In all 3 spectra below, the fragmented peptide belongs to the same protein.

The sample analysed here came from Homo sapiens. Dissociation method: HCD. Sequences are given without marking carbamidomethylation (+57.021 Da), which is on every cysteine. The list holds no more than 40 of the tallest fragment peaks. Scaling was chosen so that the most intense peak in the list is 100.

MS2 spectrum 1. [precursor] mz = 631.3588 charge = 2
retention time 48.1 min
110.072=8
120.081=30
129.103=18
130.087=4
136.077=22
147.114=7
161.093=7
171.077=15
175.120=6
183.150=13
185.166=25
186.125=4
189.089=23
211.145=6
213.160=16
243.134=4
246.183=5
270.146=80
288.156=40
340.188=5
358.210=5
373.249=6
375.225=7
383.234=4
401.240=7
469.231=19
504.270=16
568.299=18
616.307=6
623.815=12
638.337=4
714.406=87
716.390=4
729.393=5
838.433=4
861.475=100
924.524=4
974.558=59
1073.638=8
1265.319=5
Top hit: TSVIFPIEEVK
Estimated confidence: near certain, 99%
Other possibilities: none in contention
Peak identities: y7 (861.475); y6 (714.406); b3-H2O (270.146); y8 (974.558); b3 (288.156); imm(F) (120.081); int(VI-CO) (185.166); b2 (189.089); int(PIEE) (469.231); y1-H2O (129.103); int(PIEEV) (568.299); int(VI) (213.160); y4 (504.270); b2-H2O (171.077); int(PI-CO) (183.150); y9 (1073.638); y1 (147.114); b4 (401.240); a2 (161.093); y3 (375.225); int(PI) (211.145); a4 (373.249); y2 (246.183); int(PIE) (340.188); y1-NH3 (130.087); b4-H2O (383.234); int(IE) (243.134)

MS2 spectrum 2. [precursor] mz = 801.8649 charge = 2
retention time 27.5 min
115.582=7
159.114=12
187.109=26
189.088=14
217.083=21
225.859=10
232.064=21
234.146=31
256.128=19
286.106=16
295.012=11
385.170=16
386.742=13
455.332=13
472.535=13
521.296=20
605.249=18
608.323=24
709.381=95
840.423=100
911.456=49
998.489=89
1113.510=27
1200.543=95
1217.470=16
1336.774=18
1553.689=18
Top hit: VSSESDSAMTSSTVSK
Estimated confidence: near certain, 99%
Other possibilities: none in contention
Peak identities: y8 (840.423); y12 (1200.543); y7 (709.381); y10 (998.489); y9 (911.456); y2 (234.146); y11 (1113.510); b2 (187.109); y6 (608.323); int(SE) (217.083); y5 (521.296); b3-H2O (256.128); b6 (605.249); b4-H2O (385.170); int(TS) (189.088); a2 (159.114)

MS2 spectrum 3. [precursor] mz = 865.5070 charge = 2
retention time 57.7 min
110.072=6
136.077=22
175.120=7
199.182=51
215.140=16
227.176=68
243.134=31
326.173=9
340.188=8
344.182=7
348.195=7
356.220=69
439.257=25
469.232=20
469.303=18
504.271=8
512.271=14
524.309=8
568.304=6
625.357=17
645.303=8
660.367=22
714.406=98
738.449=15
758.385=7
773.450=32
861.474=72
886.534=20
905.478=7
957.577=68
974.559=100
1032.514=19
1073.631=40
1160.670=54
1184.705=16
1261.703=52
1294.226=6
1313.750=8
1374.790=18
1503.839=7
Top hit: ILELTSVIFPIEEVK
Estimated confidence: near certain, 99%
Other possibilities: none in contention
Peak identities: y8 (974.559); y6 (714.406); y7 (861.474); b3 (356.220); b2 (227.176); y10 (1160.670); y11 (1261.703); a2 (199.182); y9 (1073.631); int(LE) (243.134); int(PIEE) (469.232); y12 (1374.790); b4 (469.303); int(LT) (215.140); b7-H2O (738.449); int(ELT-H2O) (326.173); y4 (504.271); int(PIE) (340.188); y13 (1503.839); int(ELT) (344.182); int(PIEEV) (568.304)
Probable second peptide in the scan: LAYAENIALLAETALR [z=2] - y1 (175.120); b3 (348.195); y6 (660.367); y7 (773.450); y8 (886.534); y9 (957.577); y11 (1184.705); y12 (1313.750)

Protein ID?
Beclin 1-associated autophagy-related key regulator (ATG14, Q6ZNE5).

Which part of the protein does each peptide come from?
ILELTSVIFPIEEVK (198-212), TSVIFPIEEVK (202-212), VSSESDSAMTSSTVSK (221-236).

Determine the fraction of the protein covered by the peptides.
They account for 31 of the protein's 492 residues (6%).